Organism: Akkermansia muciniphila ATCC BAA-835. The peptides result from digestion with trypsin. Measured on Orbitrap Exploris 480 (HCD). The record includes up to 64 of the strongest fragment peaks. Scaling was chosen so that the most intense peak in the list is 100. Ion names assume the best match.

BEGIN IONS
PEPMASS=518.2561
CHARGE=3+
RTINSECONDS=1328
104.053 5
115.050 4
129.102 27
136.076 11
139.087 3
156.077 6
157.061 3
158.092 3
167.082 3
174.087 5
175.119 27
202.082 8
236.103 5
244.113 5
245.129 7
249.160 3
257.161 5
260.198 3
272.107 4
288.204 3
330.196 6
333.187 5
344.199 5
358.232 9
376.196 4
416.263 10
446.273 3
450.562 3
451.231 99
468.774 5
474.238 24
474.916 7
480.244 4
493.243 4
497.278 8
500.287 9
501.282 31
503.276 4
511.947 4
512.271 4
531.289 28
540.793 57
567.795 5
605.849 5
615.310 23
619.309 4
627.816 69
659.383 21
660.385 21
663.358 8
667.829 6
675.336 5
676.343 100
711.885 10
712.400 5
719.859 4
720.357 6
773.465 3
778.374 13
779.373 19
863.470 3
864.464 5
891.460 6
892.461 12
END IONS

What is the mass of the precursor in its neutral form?
1551.746 Da, obtained as 3 × (m/z − 1.00728).

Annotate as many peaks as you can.
175.119	y1
333.187	y3
446.273	y4
358.232	y6++
497.278	y8++
540.793	y9++
627.816	y10++
676.343	y11++
451.231	y11+++
719.859	y12++
480.244	y12+++
115.050	b2
202.082	b3
158.092	y1-NH3
619.309	y10-NH3++
667.829	y11-NH3++
174.087	a3
136.076	imm Y
720.357	y12++ isotope

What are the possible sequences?
1. GGSPC(+71.04)SYDRILGTR - strong